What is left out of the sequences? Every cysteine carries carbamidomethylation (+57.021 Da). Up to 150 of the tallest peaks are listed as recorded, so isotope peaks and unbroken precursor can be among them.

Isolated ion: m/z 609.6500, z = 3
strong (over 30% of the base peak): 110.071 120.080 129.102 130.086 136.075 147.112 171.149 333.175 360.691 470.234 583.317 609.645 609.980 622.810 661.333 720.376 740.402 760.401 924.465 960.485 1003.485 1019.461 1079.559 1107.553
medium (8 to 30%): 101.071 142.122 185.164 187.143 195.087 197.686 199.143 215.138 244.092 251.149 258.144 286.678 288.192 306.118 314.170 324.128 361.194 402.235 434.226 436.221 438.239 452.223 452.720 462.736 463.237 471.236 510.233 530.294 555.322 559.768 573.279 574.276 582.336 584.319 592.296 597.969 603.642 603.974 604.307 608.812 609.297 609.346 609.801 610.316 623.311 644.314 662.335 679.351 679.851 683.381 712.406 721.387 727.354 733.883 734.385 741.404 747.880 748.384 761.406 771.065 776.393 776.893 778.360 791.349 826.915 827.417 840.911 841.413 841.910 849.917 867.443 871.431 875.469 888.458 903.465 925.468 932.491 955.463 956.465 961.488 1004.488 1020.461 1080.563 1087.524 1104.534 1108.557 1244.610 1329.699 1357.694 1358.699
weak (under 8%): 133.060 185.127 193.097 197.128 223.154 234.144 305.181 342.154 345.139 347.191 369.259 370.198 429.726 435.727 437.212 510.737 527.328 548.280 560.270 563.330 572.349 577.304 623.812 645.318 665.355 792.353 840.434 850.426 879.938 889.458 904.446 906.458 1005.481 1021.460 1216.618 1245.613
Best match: LVRGEQGYGFHLHGEK
P(correct): 0.90
Modifications: none
Chemical formula: C82H123N25O23
Monoisotopic mass: 1825.9224 Da
Share of listed intensity explained: 62%
Stretches of unproven order: L1-R3, G4-E5
Interpreted peaks: 101.071 = immonium Q | 110.071 = immonium H | 120.080 = immonium F | 129.102 = y1-H2O | 130.086 = y1-NH3 | 136.075 = immonium Y | 147.112 = y1 | 185.164 = a2 | 195.087 = int(HG) | 223.154 = int(HL-CO) | 251.149 = int(HL) | 258.144 = y2-H2O | 306.118 = int(HGE-H2O) | 324.128 = int(HGE) | 333.175 = y3 | 342.154 = int(GFH) | 360.691 = y6^2 | 361.194 = y6^2 M+1 | 369.259 = b3 | 434.226 = y7^2 | 437.212 = int(LHGE) | 452.223 = y4-H2O | 462.736 = y8^2 | 463.237 = y8^2 M+1 | 470.234 = y4 | 471.236 = y4 M+1 | 527.328 = a5 | 555.322 = b5 | 583.317 = y5 | 584.319 = y5 M+1 | 603.642 = prec-H2O^3 | 603.974 = prec-NH3^3 | 604.307 = prec-NH3^3 M+1 | 609.645 = prec^3 | 609.980 = prec^3 M+1 | 610.316 = prec^3 M+2 | 622.810 = b11^2 | 623.311 = b11^2 M+1 | 623.812 = b11^2 M+2 | 679.351 = b12^2 | 679.851 = b12^2 M+1 | 683.381 = b6 | 712.406 = a7 | 720.376 = y6 | 740.402 = b7 | 741.404 = b7 M+1 | 747.880 = b13^2 | 748.384 = b13^2 M+1 | 776.393 = b14^2 | 776.893 = b14^2 M+1 | 840.911 = b15^2 | 841.413 = b15^2 M+1 | 841.910 = b15^2 M+2 | 867.443 = y7 | 875.469 = a8 | 903.465 = b8 | 906.458 = y8-H2O | 924.465 = y8 | 925.468 = y8 M+1 | 932.491 = a9 | 960.485 = b9 | 961.488 = b9 M+1 | 1079.559 = a10 | 1080.563 = a10 M+1 | 1087.524 = y9 | 1107.553 = b10 | 1108.557 = b10 M+1 | 1216.618 = a11 | 1244.610 = b11 | 1245.613 = b11 M+1 | 1329.699 = a12 | 1357.694 = b12 | 1358.699 = b12 M+1

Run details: The sample derives from Homo sapiens. Sample conditions: strain: HEK293; material: cells; extract: total proteome; method: SILAC labelling; fraction: 11. Protease: trypsin. Note that fragmentation was by HCD.